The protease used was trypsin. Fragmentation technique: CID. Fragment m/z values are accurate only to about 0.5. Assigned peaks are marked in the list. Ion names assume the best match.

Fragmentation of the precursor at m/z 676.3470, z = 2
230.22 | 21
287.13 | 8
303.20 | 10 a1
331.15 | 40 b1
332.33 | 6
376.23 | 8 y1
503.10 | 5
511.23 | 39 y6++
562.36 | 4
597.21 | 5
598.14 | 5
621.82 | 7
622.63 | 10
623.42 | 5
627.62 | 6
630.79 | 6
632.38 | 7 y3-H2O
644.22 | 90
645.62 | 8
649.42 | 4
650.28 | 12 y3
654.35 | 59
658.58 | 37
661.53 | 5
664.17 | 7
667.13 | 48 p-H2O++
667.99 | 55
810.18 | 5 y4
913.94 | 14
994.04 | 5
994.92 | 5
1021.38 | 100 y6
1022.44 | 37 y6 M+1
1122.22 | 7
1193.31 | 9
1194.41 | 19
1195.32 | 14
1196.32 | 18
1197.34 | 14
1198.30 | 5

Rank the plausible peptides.
[TMT6plex]-TPNC[Carbamidomethyl]NC[Carbamidomethyl]K[TMT6plex] (confidence 90%)

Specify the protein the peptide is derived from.
Folliculin-interacting protein 1 (FNIP1, Q8TF40, Homo sapiens), residues 605 to 611; the same sequence is also encoded elsewhere (other genes: 1).

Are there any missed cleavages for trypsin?
No, none.

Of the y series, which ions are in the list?
y1, y3, y4 and y6.